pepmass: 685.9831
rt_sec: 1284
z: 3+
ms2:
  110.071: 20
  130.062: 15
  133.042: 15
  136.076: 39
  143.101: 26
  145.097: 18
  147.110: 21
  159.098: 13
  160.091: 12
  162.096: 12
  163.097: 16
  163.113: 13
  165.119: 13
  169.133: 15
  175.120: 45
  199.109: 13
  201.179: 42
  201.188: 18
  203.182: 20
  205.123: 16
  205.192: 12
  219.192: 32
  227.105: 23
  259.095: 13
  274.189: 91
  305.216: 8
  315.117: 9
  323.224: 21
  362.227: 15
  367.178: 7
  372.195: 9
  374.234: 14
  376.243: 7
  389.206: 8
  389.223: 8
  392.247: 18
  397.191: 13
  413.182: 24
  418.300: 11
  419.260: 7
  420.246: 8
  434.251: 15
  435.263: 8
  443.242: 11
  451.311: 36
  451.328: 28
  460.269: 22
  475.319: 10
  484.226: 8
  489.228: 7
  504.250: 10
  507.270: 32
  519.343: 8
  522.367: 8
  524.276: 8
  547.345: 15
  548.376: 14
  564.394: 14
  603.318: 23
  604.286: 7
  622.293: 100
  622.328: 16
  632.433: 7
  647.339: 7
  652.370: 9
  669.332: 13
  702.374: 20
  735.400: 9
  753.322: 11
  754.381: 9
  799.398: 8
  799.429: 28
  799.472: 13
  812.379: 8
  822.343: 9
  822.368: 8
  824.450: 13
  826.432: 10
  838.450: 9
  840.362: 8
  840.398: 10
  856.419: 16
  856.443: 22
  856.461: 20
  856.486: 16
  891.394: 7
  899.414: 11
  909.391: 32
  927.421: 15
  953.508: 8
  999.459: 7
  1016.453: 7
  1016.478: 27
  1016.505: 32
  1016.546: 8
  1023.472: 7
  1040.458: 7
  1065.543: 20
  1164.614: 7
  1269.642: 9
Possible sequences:
1. (itraq8)-SDDMSSLC(cam)GPVVDDVR, probability 99%
Chemical formula: C76[13C]7H138N23[15N]O32S2
Calculated mass: 2054.9556 Da
Precursor mass error: -13.6 ppm
Neutral mass: 2054.927 Da
Order not fixed by the main ion series: M4-S5
Marked peaks:
175.12: y1
274.19: y2
389.22: y3
504.25: y4
603.32: y5
702.37: y6
799.43: y7
856.46: y8
1016.48: y9
392.25: b1
507.27: b2
622.29: b3
840.36: b5
927.42: b6
372.20: y3-NH3
838.45: y8-H2O
999.46: y9-NH3
604.29: b3-H2O
822.37: b5-H2O
909.39: b6-H2O
812.38: a5
899.41: a6
315.12: int. C(cam)GP
133.04: immonium C(cam)
305.22: whole tag

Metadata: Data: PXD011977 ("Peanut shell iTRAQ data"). Organism(s): Arachis hypogaea. Conditions of this sample: run type: fraction series; material: shell; extract: high-pH reversed-phase peptide fraction; itraq channels: mixed treatment conditions. The proteins underwent trypsin digestion. Spectra were acquired on TripleTOF 5600.